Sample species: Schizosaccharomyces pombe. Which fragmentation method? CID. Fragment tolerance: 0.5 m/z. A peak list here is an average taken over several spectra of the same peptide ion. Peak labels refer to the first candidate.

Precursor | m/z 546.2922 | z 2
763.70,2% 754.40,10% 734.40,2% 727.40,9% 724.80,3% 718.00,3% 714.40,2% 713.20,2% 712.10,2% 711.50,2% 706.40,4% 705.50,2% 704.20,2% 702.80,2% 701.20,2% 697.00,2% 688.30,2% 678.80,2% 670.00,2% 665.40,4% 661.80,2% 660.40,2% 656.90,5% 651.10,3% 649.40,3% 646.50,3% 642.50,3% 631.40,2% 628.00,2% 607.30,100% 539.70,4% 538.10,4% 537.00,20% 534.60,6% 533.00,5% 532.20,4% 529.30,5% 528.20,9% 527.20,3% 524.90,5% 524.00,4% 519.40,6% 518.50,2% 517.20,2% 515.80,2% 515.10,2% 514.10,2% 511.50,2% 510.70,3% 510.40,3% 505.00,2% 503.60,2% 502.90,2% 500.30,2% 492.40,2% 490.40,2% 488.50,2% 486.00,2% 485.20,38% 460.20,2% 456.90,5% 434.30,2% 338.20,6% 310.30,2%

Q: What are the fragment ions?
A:
- y5, 607.30
- y6 +F, 754.40
- b3 +Q(-17.03)II, 338.20
- b4 +F, 485.20
- prec-H2O++, 537.00

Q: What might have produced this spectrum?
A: Q(-17.03)IIFPEAYK 98%

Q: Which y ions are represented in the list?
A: y5 and y6.